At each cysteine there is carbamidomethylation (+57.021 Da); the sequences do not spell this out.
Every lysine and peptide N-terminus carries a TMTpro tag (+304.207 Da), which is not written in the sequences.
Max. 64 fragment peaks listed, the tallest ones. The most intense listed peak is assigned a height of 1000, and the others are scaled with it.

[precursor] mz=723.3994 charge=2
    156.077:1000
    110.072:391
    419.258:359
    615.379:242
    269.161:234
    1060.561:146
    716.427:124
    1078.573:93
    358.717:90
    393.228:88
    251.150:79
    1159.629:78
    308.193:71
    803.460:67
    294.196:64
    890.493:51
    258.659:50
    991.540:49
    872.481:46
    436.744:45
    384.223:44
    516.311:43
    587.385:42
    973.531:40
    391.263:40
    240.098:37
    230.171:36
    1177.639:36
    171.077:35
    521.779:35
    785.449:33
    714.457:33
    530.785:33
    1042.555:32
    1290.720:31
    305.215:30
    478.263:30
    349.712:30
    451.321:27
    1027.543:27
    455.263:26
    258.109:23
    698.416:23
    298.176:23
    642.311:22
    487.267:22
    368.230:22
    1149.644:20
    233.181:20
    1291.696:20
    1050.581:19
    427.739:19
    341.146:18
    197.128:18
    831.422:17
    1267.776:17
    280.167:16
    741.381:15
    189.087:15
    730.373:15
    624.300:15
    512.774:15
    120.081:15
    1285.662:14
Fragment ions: 110.072: imm(H); 156.077: y(1); 171.077: int TS-H2O; 189.087: int TS; 197.128: int PV; 251.150: y(2)-H2O; 269.161: y(2); 280.167: int PVT-H2O; 298.176: int PVT; 305.215: intact tag; 368.230: y(3); 391.263: a(1); 419.258: b(1); 455.263: y(4); 516.311: b(2); 587.385: a(3); 615.379: b(3); 698.416: b(4)-H2O; 716.427: b(4); 730.373: y(7); 785.449: b(5)-H2O; 803.460: b(5); 831.422: y(8); 872.481: b(6)-H2O; 890.493: b(6); 973.531: b(7)-H2O; 991.540: b(7); 1027.543: y(10); 1050.581: a(8); 1060.561: b(8)-H2O; 1078.573: b(8); 1149.644: a(9); 1159.629: b(9)-H2O; 1177.639: b(9); 1290.720: b(10)
Suggested sequence: NPVTSSTSVLH
Assignment confidence: firm, 99%
Modified residues: only the fixed ones; Chemical formula: C56[13C]7H105N15[15N]2O21; Calculated monoisotopic mass: 1444.7846 Da; Mass error: -0.3 ppm; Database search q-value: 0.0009; Peptide ends: one end was not made by the enzyme; Stretches of unproven order: none

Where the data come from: In terms of species, the sample is from Homo sapiens. Conditions of this sample: material: cells; health: childhood B cell precursor acute lymphoblastic leukemia; extract: soluble protein after heat treatment; fraction: 55. Protease: trypsin. Mass spectrometer: Q Exactive HF. Fragmentation method: HCD.